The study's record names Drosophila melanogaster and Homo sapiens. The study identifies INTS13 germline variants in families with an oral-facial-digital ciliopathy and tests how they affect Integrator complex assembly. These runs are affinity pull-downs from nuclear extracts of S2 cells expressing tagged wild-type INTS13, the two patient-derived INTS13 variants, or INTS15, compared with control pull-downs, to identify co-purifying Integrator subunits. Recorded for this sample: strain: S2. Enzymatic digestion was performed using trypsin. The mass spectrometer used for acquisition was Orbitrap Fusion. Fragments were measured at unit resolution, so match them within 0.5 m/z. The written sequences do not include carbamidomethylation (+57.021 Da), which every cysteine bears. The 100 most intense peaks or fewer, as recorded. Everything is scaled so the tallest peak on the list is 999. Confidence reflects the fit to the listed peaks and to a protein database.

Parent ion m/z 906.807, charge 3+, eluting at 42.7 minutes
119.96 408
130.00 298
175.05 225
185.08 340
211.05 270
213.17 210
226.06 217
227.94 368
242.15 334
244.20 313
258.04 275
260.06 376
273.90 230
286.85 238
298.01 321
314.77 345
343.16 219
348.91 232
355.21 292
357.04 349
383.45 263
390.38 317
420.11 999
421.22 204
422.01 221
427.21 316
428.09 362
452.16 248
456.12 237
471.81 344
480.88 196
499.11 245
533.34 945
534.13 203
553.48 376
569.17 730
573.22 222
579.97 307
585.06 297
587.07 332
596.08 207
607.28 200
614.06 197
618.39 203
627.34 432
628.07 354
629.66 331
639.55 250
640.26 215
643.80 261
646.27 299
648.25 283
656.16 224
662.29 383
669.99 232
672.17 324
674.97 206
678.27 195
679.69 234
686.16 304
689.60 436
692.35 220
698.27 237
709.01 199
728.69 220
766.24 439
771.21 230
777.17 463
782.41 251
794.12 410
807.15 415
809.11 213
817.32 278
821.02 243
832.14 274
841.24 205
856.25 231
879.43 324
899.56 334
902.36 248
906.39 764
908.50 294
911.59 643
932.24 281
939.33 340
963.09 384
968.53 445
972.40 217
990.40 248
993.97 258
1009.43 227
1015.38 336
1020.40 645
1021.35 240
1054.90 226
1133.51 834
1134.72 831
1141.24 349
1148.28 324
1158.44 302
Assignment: IAGIDVATNSTDISNIINEMIICIK
Reliability: very strong
Modified residues: only the fixed ones
Elemental formula: C116H200N30O40S2
Share of listed intensity explained: 26%
Bond coverage: 13 of 24
Protein match: Gamma-tubulin complex component 3 (Grip91, Q9XYP8)
Residues: 6-30
Species: Drosophila melanogaster
Precursor neutral mass: 2717.399 Da
Residues the ladder does not order: I1-A2, G3-I4, D5-V6, T8-N9, S10-D12, I13-S14, N15-I16, N18-M20, I24-K25
Annotated peaks:
m/z 420.11: y(3)
m/z 533.34: y(4)
m/z 1133.51: y(9)
m/z 569.17: b(6)
m/z 1020.40: y(8)
m/z 627.34: b(13)-H2O++
m/z 260.06: y(2)
m/z 185.08: b(2)
m/z 242.15: b(3) or y(2)-H2O
m/z 579.97: b(12)++
m/z 1158.44: b(12)
m/z 646.27: y(5)
m/z 130.00: y(1)-NH3
m/z 355.21: b(4)
m/z 932.24: y(16)++
m/z 452.16: b(5)-H2O
m/z 1021.35: y(8) M+1
m/z 679.69: b(14)++
m/z 640.26: b(7)
m/z 421.22: y(3) M+1